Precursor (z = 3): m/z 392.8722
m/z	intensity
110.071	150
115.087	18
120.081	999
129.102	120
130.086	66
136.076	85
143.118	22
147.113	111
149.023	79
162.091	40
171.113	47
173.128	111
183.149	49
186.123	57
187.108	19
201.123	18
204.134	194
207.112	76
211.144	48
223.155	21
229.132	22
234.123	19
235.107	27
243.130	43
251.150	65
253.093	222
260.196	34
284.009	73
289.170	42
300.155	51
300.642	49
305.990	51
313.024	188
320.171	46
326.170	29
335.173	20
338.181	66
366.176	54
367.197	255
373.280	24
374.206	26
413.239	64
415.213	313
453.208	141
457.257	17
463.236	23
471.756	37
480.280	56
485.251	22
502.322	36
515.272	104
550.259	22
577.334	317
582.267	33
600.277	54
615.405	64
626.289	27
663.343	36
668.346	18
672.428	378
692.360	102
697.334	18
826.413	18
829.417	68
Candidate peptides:
1. FSLHDPLYGK (confidence 0.99)
Modified residues: none
Elemental formula: C56H81N13O15
Precursor mass error: -2.3 ppm
Backbone bonds with an ion: 9 of 9
Precursor neutral mass: 1175.595 Da
Order not fixed by the main ion series: none
Explained peaks: 120.081 immonium F | 577.334 y5 | 415.213 y7++ | 367.197 y3 | 253.093 HD internal | 204.134 y2 | 110.071 immonium H | 453.208 SLHD internal | 129.102 y1-H2O | 147.113 y1 | 173.128 SL-CO internal | 515.272 y9++ | 692.360 y6 | 136.076 immonium Y | 207.112 a2 | 829.417 y7 | 338.181 SLH internal | 130.086 y1-NH3 | 251.150 LH internal | 186.123 y2-H2O | 480.280 y4 | 600.277 b5 | 366.176 LHD internal | 300.642 b5++ | 183.149 PL-CO internal | 211.144 PL internal | 320.171 SLH-H2O internal | 243.130 b4++ | 289.170 y5++ | 471.756 y8++ | 582.267 b5-H2O | 326.170 DPL internal | 235.107 b2 | 374.206 PLY internal | 485.251 b4 | 223.155 LH-CO internal | 187.108 y2-NH3 | 234.123 b4-H2O++ | 697.334 b6 | 201.123 SL internal | 457.257 a4

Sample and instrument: Organism: Homo sapiens. Fragmented by HCD.